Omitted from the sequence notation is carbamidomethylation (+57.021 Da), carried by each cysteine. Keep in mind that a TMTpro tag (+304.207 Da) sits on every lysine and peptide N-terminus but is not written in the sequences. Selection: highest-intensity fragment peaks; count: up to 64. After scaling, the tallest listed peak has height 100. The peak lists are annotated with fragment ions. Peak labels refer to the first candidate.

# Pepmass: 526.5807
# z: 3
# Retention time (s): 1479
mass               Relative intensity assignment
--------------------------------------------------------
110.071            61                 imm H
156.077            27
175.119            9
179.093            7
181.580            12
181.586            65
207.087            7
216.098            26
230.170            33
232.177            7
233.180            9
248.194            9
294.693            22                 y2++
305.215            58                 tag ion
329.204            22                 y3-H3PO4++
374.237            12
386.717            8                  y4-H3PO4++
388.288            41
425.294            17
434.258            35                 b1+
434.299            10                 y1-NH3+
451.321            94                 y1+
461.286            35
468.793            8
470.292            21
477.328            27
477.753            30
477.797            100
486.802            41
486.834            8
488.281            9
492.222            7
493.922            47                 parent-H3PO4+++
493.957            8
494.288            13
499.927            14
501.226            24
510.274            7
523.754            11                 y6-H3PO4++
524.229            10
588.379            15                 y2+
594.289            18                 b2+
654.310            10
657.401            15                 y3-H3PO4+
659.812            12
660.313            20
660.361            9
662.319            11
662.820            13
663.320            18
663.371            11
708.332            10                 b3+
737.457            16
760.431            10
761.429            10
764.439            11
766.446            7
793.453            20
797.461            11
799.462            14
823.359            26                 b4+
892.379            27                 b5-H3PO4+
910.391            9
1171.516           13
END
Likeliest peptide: ECNDS[+79.9663]HK
Est. probability: 99%
Formula: C49[13C]14H103N14[15N]4O24PS | Precursor error: +0.0 ppm | Share of listed intensity explained: 36% | Cleavages seen: 6 of 6 | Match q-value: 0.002 | Observed mass: 1576.720 Da | Order not fixed by the main ion series: none

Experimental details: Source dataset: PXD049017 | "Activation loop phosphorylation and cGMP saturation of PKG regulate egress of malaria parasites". Origin (species): Plasmodium falciparum 3D7. Experimental condition: strain: 3D7; material: schizonts; treatment: compound 2 for 2 h then washout for 15 min; extract: phosphopeptides (SMOAC TiO2 and Fe-NTA), high pH reversed-phase fraction; tmt mix: PKG-GFP control, pkg T695A and pkg T695E lines (rapamycin treated), 3 biological x 2 technical replicates; fraction: 4. Digestion: trypsin. These are HCD spectra acquired on Orbitrap Eclipse.